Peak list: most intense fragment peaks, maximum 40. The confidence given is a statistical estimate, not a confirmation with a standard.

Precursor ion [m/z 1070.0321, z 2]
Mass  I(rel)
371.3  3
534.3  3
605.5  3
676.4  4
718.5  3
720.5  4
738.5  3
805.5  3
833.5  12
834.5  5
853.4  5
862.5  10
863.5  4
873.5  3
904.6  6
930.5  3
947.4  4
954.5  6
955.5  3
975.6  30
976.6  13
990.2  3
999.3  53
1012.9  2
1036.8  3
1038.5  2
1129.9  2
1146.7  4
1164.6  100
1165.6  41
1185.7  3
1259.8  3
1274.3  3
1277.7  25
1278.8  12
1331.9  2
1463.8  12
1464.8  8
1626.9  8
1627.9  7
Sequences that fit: {"AAPC[+57.0215]IYWLPLTDSQFTQK": "high, 99%"}
Modified residues: carbamidomethylation on C4 | Elemental formula: C99H147N23O28S | Mass error: -0.5 ppm | Cleavages seen: 9 of 17 | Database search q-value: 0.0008 | Protein's organism: Gallus gallus | Order not shown by the fragments: P3-I5, S13-K18
Labelled peaks:
1164.6 → y10
999.3 → y16++
1165.6 → y10 iso1
975.6 → b8
1277.7 → y11
976.6 → b8 iso1
1278.8 → y11 iso1
1463.8 → y12
862.5 → b7
1626.9 → y13
1464.8 → y12 iso1
1627.9 → y13 iso1
954.5 → y8
853.4 → y7
1146.7 → y10-H2O
863.5 → b7 iso1
720.5 → y6-H2O
676.4 → b6
947.4 → a8
738.5 → y6
1259.8 → y11-H2O
990.2 → y16-H2O++
955.5 → y8 iso1
1185.7 → b10
534.3 → y9++

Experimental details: In terms of species, the sample is from Gallus gallus. SILAC labelling (Arg10, Lys8), chromosome scaffold isolation; LC-MS/MS on LTQ Orbitrap Velos with CID and ion trap MS2. Digest: trypsin. MS/MS acquired on LTQ Orbitrap Velos. Fragment tolerance: 0.5 m/z.